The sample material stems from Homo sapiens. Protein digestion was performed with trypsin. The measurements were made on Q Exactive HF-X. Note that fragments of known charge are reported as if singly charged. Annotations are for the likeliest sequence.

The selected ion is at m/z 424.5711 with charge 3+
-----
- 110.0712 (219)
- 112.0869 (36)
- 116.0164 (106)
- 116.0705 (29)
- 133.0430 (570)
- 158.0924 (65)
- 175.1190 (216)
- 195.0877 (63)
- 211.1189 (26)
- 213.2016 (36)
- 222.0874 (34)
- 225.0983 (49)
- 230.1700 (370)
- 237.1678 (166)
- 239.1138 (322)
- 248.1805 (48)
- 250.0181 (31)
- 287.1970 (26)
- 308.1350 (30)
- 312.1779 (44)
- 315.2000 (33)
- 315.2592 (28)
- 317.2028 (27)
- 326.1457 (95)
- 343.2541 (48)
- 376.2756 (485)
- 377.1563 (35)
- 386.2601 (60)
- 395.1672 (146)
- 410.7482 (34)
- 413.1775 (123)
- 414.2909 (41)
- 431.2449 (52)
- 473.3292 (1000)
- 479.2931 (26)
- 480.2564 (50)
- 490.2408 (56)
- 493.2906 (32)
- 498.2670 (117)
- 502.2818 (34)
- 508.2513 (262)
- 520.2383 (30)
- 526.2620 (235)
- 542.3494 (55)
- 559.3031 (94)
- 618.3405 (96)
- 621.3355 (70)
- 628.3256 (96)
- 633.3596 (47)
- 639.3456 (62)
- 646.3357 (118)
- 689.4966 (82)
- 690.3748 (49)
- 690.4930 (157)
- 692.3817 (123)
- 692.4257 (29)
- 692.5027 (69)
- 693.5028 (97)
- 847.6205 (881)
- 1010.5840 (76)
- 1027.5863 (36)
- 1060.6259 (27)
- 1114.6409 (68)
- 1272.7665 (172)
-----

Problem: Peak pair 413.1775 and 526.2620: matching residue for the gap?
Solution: Difference 113.0845, in line with leucine or isoleucine (L/I) (residue mass 113.0841).

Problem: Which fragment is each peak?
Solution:
376.2756 → y1 +K(tmt)
473.3292 → y2 +P
237.1678 → y2++
633.3596 → y3 +C(cam)
239.1138 → b2 +TH
326.1457 → b3 +S
413.1775 → b4 +S
526.2620 → b5 +L
639.3456 → b6 +L
308.1350 → b3-H2O
395.1672 → b4-H2O
508.2513 → b5-H2O
621.3355 → b6-H2O
211.1189 → a2
498.2670 → a5
225.0983 → int. HS
110.0712 → immonium H
133.0430 → immonium C(cam)
230.1700 → tag ion

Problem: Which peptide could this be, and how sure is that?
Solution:
- THSSLLC(cam)PK(tmt), probability 99%